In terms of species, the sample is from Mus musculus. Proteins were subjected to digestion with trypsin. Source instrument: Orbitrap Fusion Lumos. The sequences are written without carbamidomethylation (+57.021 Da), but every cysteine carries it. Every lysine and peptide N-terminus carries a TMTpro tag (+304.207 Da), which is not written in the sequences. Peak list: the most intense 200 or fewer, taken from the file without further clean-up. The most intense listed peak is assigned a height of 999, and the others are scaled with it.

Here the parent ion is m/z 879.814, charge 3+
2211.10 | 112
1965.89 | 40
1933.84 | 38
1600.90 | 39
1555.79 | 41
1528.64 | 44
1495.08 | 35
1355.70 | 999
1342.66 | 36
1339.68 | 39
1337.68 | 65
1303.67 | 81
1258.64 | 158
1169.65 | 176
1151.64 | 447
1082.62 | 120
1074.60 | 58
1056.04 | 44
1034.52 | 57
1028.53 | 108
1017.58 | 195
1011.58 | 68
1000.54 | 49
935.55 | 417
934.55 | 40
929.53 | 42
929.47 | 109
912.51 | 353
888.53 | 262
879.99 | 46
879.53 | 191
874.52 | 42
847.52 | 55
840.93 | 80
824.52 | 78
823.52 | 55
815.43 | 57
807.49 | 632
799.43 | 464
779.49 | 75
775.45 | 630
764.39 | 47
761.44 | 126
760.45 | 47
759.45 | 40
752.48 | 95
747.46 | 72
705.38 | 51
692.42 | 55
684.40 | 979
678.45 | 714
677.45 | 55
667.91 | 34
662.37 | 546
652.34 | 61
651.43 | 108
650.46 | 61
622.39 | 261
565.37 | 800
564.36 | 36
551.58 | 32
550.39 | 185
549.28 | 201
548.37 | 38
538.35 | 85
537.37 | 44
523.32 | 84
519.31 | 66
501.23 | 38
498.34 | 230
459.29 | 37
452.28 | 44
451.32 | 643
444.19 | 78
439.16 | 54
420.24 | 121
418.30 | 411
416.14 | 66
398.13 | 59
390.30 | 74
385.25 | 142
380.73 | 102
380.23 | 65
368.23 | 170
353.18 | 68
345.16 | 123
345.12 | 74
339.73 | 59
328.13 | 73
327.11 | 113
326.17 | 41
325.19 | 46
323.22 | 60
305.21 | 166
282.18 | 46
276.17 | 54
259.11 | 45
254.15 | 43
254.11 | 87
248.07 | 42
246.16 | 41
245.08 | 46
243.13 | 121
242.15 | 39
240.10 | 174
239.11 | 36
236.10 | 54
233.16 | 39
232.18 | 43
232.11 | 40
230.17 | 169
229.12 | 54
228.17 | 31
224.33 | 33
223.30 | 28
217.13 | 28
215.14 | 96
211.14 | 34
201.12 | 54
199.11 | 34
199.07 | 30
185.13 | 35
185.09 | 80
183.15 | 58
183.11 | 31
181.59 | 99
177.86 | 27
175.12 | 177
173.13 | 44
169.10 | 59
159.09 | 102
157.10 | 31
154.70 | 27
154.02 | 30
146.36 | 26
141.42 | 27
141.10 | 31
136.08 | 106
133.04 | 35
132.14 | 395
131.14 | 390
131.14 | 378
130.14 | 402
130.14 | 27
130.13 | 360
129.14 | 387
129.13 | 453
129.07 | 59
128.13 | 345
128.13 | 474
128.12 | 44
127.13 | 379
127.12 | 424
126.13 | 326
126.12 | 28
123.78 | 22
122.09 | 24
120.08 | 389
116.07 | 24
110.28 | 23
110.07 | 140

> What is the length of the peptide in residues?
It has 20 residues.

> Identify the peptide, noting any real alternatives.
LFLEQFSIPSCVLN(deam)GELPLR
ID confidence: confident, 99%

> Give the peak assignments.
120.08 (immonium F) | 126.12 (tag reporter) | 126.13 (tag reporter) | 127.12 (tag reporter) | 127.13 (tag reporter) | 128.12 (tag reporter) | 128.13 (tag reporter) | 128.13 (tag reporter) | 129.13 (tag reporter) | 129.14 (tag reporter) | 130.13 (tag reporter) | 130.14 (tag reporter) | 130.14 (tag reporter) | 131.14 (tag reporter) | 131.14 (tag reporter) | 132.14 (tag reporter) | 133.04 (immonium C(cam)) | 157.10 (internal-PS-CO) | 173.13 (internal-SI-CO) | 175.12 (y1+) | 183.11 (internal-SI-H2O) | 183.15 (internal-IP-CO) | 185.09 (internal-PS) | 201.12 (internal-SI) | 211.14 (internal-IP) | 215.14 (internal-LE-CO) | 229.12 (internal-LN(deam)) | 243.13 (internal-LE) | 248.07 (internal-SC) | 305.21 (tag ion) | 327.11 (internal-PSC-H2O) | 345.12 (internal-PSC) | 368.23 (y3-NH3+) | 385.25 (y3+) | 390.30 (a1+) | 418.30 (b1+) | 444.19 (internal-PSCV) | 498.34 (y4+) | 537.37 (a2+) | 565.37 (b2+) | 650.46 (a3+) | 678.45 (b3+) | 684.40 (y6+) | 779.49 (a4+) | 799.43 (y7+) | 807.49 (b4+) | 912.51 (y8+) | 935.55 (b5+) | 1011.58 (y9+) | 1028.53 (y18-NH3++) | 1082.62 (b6+) | 1151.64 (b7-H2O+) | 1169.65 (b7+) | 1258.64 (y11+) | 1337.68 (y12-H2O+) | 1355.70 (y12+)

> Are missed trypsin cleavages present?
Missed sites: 0.

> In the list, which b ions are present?
b1, b2, b3, b4, b5, b6 and b7.

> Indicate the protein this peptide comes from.
Probable ATP-dependent RNA helicase DDX56 (Ddx56, Q9D0R4), residues 276 to 295.